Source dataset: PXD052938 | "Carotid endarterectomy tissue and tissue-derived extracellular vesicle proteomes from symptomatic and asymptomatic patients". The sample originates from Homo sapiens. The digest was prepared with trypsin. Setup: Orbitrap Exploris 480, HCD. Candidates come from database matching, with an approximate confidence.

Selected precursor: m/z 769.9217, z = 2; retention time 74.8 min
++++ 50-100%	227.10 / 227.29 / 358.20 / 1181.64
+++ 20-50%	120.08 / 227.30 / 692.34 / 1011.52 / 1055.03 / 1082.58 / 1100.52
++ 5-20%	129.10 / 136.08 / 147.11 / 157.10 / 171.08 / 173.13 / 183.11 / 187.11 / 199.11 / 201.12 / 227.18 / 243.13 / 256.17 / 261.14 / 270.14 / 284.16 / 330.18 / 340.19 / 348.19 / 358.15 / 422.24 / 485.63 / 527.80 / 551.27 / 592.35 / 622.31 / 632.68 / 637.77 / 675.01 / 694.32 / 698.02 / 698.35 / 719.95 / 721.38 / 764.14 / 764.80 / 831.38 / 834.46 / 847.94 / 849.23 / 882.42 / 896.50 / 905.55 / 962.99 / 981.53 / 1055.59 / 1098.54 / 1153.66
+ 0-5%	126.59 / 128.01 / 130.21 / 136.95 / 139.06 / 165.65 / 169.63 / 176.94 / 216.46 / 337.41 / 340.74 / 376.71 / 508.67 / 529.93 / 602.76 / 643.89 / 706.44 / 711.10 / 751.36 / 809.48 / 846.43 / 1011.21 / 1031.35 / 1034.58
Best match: VTFLGLQHWVPEL (99%)
Modifications: none; Molecular formula: C75H111N17O18; Calculated monoisotopic mass: 1537.8293 Da; Intensity explained: 30%; Cleavages seen: 6 of 12; Organism: Homo sapiens
Marked peaks: 120.08 imm(F), 173.13 a2, 183.11 b2-H2O, 201.12 b2, 243.13 y2-H2O, 261.14 y2, 330.18 b3-H2O, 340.19 y3-H2O, 348.19 b3, 358.20 y3, 896.50 b8, 1082.58 b9, 1153.66 a10, 1181.64 b10